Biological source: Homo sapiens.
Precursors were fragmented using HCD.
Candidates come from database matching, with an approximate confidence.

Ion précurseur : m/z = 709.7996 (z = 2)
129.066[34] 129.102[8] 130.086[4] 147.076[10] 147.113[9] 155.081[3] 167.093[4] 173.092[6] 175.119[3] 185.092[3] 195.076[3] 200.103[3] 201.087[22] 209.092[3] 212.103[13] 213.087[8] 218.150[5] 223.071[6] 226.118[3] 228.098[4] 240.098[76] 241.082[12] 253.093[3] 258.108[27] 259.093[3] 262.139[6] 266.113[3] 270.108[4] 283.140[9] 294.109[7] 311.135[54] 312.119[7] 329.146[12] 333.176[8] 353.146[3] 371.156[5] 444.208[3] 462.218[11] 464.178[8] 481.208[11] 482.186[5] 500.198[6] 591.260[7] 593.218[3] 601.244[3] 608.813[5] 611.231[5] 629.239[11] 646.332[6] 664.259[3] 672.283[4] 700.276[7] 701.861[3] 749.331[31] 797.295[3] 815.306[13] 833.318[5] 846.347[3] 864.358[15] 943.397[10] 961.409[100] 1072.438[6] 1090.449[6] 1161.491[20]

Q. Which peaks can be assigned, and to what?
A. y9 (961.409); b2-18 (240.098); b3-18 (311.135); y7 (749.331); b2 (258.108); internal AE (201.087); y11 (1161.491); y8 (864.358); b2-17 (241.082); b3 (329.146); y4 (462.218); internal PDGTEE (629.239); y9(2+) (481.208); y9-18 (943.397); y1 (147.113); y3 (333.176); internal PD (213.087); y1-18 (129.102); b3-17 (312.119); y5 (591.260); internal AE-28 (173.092); y10-18 (1072.438); y10 (1090.449); y2 (262.139); internal PDGTE (500.198); internal PDGT (371.156); internal PDG (270.108); y1-17 (130.086); y4-18 (444.208); internal EE (259.093); y8-18 (846.347); internal QA (200.103); internal PD-28 (185.092)

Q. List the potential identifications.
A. EQAEPDGTEEADK
Est. probability: 99%

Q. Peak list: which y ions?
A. y1, y2, y3, y4, y5, y7, y8, y9, y10 and y11.